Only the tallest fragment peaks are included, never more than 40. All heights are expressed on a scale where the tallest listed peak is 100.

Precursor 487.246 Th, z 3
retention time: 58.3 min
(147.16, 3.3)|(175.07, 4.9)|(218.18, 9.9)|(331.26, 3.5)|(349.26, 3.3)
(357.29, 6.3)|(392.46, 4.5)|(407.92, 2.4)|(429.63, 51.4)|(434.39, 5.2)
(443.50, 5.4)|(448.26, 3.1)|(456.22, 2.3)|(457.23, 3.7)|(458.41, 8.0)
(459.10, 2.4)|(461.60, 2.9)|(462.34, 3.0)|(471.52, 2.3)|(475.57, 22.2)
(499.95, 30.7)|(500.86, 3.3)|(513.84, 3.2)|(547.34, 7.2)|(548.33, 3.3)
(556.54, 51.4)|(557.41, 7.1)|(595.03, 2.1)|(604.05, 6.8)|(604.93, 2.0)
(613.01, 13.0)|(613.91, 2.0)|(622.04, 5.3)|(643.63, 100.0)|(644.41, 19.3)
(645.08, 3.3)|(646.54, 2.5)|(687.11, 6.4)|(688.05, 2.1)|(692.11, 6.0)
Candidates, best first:
* SSC(+71.04)ISQHVISEAK | fairly confident
PTMs: propionamide on C3 | Elemental formula: C60H102N18O22S | Monoisotopic mass: 1458.7137 Da | Share of listed intensity explained: 68% | Bond coverage: 8 of 12 | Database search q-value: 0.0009 | Source protein: Latent-transforming growth factor beta-binding protein 4 (LTBP4, Q8N2S1) | Organism: Homo sapiens | Residues the ladder does not order: S5-H7, S10-E11, A12-K13
Matched peaks:
y11++: 643.63
y10++: 556.54
y11+++: 429.63
y9++: 499.95
b11-H2O++: 613.01
y2+: 218.18
y12+++: 458.41
y5+: 547.34
b2+: 175.07
b8++: 457.23
b3+: 349.26
b9++: 513.84
b4+: 462.34
y6+: 646.54

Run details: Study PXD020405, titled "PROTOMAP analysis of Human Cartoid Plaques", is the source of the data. The sample originates from Homo sapiens. Sample conditions: material: carotid atherosclerotic plaque tissue; clinical group: carotid atherosclerosis; method: SDS-PAGE in-gel tryptic digest, label-free LC-MS/MS; fraction: gel band 2. Cleavage enzyme: trypsin. Ion dissociation was performed by CID. MS2 resolution: low (0.5 m/z tolerance).